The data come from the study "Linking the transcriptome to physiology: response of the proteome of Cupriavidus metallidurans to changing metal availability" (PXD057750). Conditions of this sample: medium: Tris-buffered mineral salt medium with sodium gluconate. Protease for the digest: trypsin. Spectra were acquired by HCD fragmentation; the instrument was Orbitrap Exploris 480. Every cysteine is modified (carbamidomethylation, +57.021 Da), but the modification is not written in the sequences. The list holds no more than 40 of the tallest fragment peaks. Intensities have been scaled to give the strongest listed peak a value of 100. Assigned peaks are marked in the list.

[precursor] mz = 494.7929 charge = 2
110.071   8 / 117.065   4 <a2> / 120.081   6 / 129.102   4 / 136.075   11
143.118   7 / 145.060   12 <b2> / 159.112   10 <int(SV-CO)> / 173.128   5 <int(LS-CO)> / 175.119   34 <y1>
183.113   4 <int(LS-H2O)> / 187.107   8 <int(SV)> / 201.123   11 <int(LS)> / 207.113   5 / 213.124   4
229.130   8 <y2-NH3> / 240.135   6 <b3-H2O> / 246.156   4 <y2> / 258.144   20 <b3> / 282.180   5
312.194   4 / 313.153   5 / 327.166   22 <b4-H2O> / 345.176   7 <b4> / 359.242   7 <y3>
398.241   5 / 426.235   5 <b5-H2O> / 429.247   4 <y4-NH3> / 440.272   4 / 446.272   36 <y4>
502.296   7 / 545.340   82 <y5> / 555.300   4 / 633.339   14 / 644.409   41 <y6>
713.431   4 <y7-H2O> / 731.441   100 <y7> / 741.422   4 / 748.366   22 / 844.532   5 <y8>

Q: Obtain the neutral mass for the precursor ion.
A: 987.571 Da. Working: subtract the proton mass 1.00728 from the m/z, then multiply by 2.

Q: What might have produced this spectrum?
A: SGLSVVSLAR (confidence 0.99)

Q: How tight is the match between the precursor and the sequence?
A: Taking 494.7929 as the calculated m/z, the error equals 0.0 ppm.

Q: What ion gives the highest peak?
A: The ion y7 gives the peak at m/z 731.441; it corresponds to the last 7 residues (SVVSLAR), charge 1+.

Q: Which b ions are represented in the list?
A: b2, b3 and b4.